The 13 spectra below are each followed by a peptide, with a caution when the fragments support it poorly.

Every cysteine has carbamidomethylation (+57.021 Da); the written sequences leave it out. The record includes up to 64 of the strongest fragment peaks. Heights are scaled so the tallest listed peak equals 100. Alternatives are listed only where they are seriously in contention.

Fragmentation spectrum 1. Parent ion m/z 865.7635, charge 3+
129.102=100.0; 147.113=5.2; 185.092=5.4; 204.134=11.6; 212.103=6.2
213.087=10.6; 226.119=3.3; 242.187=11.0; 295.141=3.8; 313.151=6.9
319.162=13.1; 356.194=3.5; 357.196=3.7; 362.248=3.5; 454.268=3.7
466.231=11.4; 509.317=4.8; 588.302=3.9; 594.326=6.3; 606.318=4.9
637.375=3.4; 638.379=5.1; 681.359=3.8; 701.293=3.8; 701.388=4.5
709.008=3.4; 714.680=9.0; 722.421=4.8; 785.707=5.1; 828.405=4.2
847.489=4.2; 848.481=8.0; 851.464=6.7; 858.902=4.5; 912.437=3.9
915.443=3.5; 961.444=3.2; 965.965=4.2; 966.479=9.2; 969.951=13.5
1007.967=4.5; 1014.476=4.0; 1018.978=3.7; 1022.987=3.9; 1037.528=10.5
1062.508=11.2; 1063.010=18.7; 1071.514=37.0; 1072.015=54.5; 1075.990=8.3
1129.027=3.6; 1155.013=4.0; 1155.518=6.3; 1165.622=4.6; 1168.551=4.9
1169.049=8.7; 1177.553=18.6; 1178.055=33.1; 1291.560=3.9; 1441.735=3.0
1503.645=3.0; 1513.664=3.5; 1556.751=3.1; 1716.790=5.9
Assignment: none found
Observed mass: 2594.269 Da

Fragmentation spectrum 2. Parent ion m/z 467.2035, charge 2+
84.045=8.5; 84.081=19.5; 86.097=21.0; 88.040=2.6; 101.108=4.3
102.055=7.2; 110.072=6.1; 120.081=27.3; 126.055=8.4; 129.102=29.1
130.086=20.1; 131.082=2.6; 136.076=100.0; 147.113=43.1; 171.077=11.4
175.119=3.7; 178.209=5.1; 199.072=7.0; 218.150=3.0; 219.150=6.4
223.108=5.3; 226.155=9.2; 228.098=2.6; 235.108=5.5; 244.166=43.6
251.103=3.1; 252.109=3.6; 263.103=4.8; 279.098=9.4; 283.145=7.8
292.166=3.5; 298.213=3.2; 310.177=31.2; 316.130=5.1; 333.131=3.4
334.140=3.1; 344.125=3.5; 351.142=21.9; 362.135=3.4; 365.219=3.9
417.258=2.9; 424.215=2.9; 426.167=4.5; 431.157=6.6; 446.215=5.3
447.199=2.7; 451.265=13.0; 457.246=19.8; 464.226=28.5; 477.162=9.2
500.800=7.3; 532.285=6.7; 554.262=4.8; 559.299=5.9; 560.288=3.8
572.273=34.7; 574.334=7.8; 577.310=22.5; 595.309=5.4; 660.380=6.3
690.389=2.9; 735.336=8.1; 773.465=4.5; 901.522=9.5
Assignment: (pyro)-ESYN(deam)FYK (prob. 0.99)
Mods: cyclisation to pyroglutamate on the N-terminus and deamidation on N4
Elemental formula: C45H56N8O14
Observed mass: 932.392 Da
Fragment annotation:
Y immonium: 136.08
y1+: 147.11
y4+: 572.27
y2+: 310.18
y1-H2O+: 129.10
F immonium: 120.08
y1-NH3+: 130.09
y3+: 457.25
K-NH3 immonium: 84.08
a2+: 171.08
int(YN(deam)): 279.10
b4+: 477.16
a1+: 84.05
y5+: 735.34
E immonium: 102.06
b2+: 199.07
int(N(deam)F-CO): 235.11
int(SY-CO): 223.11
y4-H2O+: 554.26
int(N(deam)F): 263.10
int(YN(deam)F): 426.17
K immonium: 101.11
b3-H2O+: 344.13
y2-H2O+: 292.17
b3+: 362.14
a3+: 334.14
int(SY): 251.10

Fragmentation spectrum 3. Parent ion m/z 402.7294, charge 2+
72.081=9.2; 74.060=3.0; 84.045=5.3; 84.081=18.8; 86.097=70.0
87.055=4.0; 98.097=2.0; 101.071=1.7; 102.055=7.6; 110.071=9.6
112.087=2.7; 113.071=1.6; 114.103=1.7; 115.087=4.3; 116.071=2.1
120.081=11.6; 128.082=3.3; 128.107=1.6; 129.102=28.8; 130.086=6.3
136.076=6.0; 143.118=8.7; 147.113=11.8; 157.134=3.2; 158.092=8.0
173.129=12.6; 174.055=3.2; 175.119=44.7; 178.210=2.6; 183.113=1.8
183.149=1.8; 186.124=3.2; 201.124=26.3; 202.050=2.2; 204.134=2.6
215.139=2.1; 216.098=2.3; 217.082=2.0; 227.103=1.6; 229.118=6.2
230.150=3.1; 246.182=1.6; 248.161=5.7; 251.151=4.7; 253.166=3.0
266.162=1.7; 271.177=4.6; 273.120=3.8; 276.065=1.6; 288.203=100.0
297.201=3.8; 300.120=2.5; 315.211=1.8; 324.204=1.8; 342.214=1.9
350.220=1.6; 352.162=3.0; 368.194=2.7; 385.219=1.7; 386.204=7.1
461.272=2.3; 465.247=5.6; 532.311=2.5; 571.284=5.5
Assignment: KSVSN(deam)LR (prob. 0.90)
Mods: deamidation on N5
Elemental formula: C33H61N11O12
Observed mass: 803.444 Da
Fragment annotation:
y2+: 288.20
L/I immonium: 86.10
y1+: 175.12
int(N(deam)L-CO): 201.12
K-NH3 immonium: 84.08
V immonium: 72.08
y1-NH3+: 158.09
y3-NH3+: 386.20
int(N(deam)L): 229.12
y2-NH3+: 271.18
b3-H2O+: 297.20
R-NH3 immonium: 112.09
b3+: 315.21
b4-NH3+: 385.22

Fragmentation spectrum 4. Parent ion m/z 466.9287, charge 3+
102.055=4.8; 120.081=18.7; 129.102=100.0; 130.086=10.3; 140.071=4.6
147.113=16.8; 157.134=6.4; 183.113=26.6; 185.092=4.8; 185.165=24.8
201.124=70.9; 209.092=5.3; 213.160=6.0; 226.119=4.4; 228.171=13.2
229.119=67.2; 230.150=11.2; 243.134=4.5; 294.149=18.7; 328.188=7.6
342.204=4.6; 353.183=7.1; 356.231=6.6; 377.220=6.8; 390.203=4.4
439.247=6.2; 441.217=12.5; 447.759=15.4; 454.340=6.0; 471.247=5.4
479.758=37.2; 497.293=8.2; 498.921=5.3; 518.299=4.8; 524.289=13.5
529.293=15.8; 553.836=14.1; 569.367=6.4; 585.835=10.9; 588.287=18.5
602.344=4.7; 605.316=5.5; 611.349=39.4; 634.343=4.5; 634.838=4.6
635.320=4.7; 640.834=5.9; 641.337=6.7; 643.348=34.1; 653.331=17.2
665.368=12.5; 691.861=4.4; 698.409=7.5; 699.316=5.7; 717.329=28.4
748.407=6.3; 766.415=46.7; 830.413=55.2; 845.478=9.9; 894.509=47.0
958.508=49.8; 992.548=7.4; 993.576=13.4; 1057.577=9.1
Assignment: LDLVKLEFFM(ox)K (prob. 0.99)
Mods: oxidation on M10
Elemental formula: C67H107N13O17S
Observed mass: 1397.764 Da
Fragment annotation:
y1-H2O+: 129.10
a2+: 201.12
b2+: 229.12
y6+: 830.41
y7+: 958.51
y7-CH4SO+: 894.51
y6-CH4SO+: 766.42
y10-CH4SO++: 611.35
y7++: 479.76
y10++: 643.35
y5+: 717.33
int(LV-CO): 185.17
y2+: 294.15
F immonium: 120.08
y4+: 588.29
y5-CH4SO+: 653.33
y1+: 147.11
y8++: 529.29
y7-CH4SO++: 447.76
y9-CH4SO++: 553.84
y4-CH4SO+: 524.29
y8-CH4SO+: 993.58
int(VK): 228.17
y3+: 441.22
y2-CH4SO+: 230.15
y9++: 585.84
y1-NH3+: 130.09
y8+: 1057.58
y8-CH4SO++: 497.29
int(DLV): 328.19
y3-CH4SO+: 377.22
b5+: 569.37
int(LVKL): 454.34
int(LV): 213.16
y5-H2O+: 699.32
y7-NH3++: 471.25
int(KLEF): 518.30
E immonium: 102.06
y10-NH3++: 634.84
b3+: 342.20
y10-H2O++: 634.34
int(LE): 243.13
int(LEF): 390.20

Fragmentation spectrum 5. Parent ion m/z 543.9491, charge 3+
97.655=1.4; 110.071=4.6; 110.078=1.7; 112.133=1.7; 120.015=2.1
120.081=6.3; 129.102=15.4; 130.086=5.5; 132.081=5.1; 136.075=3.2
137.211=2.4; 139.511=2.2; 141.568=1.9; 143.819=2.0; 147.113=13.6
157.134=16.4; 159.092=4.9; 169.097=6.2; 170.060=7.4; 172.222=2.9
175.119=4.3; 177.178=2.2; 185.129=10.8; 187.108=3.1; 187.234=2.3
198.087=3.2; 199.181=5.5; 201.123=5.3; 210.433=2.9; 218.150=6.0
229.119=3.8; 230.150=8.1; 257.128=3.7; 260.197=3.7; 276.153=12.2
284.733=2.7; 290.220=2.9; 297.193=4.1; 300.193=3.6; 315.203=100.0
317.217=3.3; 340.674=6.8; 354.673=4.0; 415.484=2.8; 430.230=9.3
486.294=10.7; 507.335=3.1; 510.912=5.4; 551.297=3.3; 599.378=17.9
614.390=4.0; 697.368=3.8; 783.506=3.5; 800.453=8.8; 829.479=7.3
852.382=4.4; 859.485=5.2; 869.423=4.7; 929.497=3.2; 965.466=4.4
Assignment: not identified
Observed mass: 1628.825 Da

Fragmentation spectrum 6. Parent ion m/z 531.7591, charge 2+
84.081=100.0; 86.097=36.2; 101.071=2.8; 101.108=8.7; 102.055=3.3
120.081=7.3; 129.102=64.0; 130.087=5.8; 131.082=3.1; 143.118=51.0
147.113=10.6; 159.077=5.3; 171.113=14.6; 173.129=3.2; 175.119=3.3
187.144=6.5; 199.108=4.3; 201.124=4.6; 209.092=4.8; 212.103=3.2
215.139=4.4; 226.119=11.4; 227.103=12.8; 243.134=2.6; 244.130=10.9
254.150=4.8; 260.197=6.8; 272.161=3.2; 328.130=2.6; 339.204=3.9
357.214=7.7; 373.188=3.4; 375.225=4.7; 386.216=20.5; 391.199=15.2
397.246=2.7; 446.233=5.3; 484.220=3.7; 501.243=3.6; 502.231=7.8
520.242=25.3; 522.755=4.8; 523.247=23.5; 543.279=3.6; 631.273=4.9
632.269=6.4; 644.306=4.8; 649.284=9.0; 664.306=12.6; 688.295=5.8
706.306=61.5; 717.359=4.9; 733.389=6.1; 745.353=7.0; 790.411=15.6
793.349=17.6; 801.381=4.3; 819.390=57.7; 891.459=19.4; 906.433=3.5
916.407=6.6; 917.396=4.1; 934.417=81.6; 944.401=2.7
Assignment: unassigned
Observed mass: 1061.504 Da

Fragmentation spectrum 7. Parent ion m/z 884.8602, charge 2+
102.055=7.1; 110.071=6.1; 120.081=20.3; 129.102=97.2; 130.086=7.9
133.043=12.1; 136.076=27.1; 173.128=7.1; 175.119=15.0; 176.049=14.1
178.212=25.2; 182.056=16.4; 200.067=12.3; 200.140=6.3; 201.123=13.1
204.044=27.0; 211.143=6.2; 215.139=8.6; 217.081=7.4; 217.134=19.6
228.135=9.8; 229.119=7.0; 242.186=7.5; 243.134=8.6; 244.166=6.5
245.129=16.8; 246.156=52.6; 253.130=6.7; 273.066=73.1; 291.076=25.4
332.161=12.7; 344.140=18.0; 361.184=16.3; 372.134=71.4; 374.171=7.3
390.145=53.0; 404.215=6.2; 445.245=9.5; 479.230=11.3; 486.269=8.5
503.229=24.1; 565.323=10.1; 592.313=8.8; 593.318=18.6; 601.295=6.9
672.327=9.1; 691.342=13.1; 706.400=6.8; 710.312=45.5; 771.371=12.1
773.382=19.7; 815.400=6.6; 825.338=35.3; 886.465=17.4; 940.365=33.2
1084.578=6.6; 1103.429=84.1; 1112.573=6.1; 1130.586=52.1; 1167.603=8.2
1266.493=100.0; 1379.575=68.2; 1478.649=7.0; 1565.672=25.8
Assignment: (ac)-CSVLYYDDSFDDAR with an M+1 precursor (prob. 0.99)
Mods: acetylation on the N-terminus
Elemental formula: C76H106N18O29S
Observed mass: 1767.706 Da (M+1 peak)
Fragment annotation:
y10+: 1266.49
y9+: 1103.43
y11+: 1379.58
y2+: 246.16
y6+: 710.31
y7+: 825.34
y8+: 940.37
Y immonium: 136.08
y13+: 1565.67
F immonium: 120.08
y3+: 361.18
y1+: 175.12
C(cam) immonium: 133.04
y12+: 1478.65

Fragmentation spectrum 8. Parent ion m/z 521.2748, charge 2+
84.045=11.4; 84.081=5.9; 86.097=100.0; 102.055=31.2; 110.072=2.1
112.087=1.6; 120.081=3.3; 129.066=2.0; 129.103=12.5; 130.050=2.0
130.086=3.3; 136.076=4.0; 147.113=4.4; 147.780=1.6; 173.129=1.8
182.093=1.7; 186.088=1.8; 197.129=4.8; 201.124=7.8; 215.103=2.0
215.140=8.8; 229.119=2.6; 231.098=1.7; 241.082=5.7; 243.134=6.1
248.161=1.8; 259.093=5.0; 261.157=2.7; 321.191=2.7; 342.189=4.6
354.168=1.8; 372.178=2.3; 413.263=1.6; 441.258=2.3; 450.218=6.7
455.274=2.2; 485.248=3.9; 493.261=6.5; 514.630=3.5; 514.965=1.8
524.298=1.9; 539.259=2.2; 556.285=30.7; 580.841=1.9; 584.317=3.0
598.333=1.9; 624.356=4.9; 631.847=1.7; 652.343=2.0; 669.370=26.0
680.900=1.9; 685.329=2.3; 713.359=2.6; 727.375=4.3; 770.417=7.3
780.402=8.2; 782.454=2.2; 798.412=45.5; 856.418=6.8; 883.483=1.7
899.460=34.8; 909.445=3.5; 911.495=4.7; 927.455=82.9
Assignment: ELEN(deam)IFFK with an M+1 precursor (prob. 0.85) or something else (prob. 0.15)
Mods: deamidation on N4
Elemental formula: C50H73N9O15
Observed mass: 1040.535 Da (M+1 peak)
Fragment annotation:
L/I immonium: 86.10
y6+: 798.41
a1+: 102.06
y5+: 669.37
y1-H2O+: 129.10
E-H2O immonium: 84.05
a2+: 215.14
y6-H2O+: 780.40
int(N(deam)I-CO): 201.12
b2+: 243.13
K-NH3 immonium: 84.08
y7+: 911.50
y1+: 147.11
F immonium: 120.08
y1-NH3+: 130.09
int(N(deam)I): 229.12
y3+: 441.26
b3+: 372.18
y5-NH3+: 652.34
b3-H2O+: 354.17

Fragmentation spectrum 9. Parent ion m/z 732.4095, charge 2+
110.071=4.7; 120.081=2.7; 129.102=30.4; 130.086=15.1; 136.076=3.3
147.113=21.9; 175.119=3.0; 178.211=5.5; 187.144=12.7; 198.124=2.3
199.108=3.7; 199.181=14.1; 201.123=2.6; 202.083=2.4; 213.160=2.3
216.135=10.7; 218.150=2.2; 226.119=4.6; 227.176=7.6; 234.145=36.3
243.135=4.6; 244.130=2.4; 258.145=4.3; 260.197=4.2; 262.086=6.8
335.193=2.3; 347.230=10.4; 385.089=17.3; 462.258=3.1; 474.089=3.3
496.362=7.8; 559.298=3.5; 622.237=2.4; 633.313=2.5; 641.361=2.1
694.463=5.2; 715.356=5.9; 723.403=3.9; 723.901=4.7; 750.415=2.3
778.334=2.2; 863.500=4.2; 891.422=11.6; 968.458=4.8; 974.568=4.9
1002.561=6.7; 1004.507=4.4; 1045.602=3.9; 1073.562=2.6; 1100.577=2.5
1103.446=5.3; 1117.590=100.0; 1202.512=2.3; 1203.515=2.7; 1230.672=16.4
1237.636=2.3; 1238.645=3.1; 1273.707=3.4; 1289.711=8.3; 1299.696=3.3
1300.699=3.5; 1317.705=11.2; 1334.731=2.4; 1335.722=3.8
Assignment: no confident match
Observed mass: 1462.804 Da

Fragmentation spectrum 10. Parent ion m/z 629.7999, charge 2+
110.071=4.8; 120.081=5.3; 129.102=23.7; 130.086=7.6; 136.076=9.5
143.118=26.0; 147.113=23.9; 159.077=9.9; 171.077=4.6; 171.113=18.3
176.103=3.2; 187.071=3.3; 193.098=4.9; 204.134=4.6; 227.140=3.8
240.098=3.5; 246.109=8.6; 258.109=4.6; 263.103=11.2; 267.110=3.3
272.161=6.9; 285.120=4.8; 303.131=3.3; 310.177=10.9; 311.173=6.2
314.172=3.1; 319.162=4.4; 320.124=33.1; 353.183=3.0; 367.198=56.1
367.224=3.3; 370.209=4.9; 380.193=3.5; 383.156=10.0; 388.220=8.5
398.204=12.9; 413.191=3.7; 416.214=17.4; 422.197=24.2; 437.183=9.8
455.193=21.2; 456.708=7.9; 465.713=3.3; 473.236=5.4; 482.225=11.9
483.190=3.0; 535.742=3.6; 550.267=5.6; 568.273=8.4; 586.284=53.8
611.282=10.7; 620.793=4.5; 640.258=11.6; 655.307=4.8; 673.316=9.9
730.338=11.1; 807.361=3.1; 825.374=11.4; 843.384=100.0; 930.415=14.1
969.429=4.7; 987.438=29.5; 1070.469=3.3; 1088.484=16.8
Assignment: no reliable match
Observed mass: 1257.585 Da

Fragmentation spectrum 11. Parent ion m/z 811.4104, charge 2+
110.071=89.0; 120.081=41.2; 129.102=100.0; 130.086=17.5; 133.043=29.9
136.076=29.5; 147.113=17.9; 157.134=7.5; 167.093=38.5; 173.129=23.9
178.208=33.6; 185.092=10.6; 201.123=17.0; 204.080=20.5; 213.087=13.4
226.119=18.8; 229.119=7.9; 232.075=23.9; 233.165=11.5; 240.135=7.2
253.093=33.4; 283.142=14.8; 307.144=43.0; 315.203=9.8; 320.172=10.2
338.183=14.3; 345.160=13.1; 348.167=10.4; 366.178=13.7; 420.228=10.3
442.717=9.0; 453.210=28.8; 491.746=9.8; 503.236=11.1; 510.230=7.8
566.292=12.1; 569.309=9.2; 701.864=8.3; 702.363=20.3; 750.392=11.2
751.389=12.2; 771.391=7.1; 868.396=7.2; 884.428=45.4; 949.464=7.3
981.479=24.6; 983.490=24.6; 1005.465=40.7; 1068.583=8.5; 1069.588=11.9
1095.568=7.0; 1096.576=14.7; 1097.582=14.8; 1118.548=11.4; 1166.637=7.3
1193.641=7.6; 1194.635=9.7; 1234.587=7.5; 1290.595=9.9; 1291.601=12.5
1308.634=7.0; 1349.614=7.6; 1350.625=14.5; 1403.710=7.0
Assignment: unknown
Observed mass: 1620.806 Da

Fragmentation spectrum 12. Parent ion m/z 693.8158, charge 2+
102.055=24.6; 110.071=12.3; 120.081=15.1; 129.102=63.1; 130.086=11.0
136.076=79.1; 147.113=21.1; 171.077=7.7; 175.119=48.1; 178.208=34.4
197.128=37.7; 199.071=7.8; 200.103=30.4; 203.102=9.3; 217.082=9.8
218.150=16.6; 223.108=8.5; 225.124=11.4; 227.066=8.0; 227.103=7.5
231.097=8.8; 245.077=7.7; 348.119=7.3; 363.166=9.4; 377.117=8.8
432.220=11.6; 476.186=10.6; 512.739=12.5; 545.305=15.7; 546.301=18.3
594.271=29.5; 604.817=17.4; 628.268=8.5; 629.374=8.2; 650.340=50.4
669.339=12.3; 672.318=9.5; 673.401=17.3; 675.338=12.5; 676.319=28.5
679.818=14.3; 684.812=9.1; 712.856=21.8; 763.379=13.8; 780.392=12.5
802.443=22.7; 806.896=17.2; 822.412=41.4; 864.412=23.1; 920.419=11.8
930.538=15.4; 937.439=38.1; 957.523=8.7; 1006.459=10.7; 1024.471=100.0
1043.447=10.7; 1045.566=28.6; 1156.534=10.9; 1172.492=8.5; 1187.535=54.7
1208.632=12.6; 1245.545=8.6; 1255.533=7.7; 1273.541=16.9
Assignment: (ac)-GVYSDFENREK with an M+1 precursor (prob. 0.90)
Mods: acetylation on the N-terminus
Elemental formula: C60H88N16O22
Observed mass: 1385.617 Da (M+1 peak)
Fragment annotation:
y8+: 1024.47
Y immonium: 136.08
y1-H2O+: 129.10
y9+: 1187.54
y6+: 822.41
y7+: 937.44
y9++: 594.27
E immonium: 102.06
y1+: 147.11
y4+: 546.30
F immonium: 120.08
y8++: 512.74
y5+: 675.34
y7-NH3+: 920.42
y1-NH3+: 130.09
y8-H2O+: 1006.46
precursor-NH3++: 684.81

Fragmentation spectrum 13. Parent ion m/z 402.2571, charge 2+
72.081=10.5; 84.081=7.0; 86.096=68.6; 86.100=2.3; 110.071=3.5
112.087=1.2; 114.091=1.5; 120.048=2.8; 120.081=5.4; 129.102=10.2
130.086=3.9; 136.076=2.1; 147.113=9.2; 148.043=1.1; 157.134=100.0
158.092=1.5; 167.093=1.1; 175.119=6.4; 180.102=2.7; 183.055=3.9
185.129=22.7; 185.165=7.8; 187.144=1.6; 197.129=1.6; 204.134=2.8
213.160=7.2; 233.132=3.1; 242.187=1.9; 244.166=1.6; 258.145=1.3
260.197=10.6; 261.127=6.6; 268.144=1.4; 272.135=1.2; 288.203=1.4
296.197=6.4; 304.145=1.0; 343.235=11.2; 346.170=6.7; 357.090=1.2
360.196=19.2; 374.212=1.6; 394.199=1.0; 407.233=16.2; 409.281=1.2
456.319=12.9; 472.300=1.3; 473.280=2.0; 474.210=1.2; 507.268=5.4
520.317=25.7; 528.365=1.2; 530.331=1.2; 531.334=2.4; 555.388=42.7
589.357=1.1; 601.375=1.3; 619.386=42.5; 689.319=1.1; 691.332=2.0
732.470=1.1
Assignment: AIVLM(ox)LK (prob. 0.99)
Mods: oxidation on M5
Elemental formula: C37H70N8O9S
Observed mass: 802.500 Da
Fragment annotation:
a2+: 157.13
L/I immonium: 86.10
y5-CH4SO+: 555.39
y5+: 619.39
y4+: 520.32
b2+: 185.13
int(VLM(ox)): 360.20
y3+: 407.23
y4-CH4SO+: 456.32
y3-CH4SO+: 343.24
y2+: 260.20
V immonium: 72.08
y1-H2O+: 129.10
y1+: 147.11
int(IV-CO): 185.17
int(IV): 213.16
K-NH3 immonium: 84.08
int(LM(ox)): 261.13
y1-NH3+: 130.09
int(LM(ox)-CO): 233.13
int(IVLM(ox)): 473.28
y2-H2O+: 242.19
int(LM(ox)L): 374.21
y6+: 732.47

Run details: Species: Borreliella burgdorferi. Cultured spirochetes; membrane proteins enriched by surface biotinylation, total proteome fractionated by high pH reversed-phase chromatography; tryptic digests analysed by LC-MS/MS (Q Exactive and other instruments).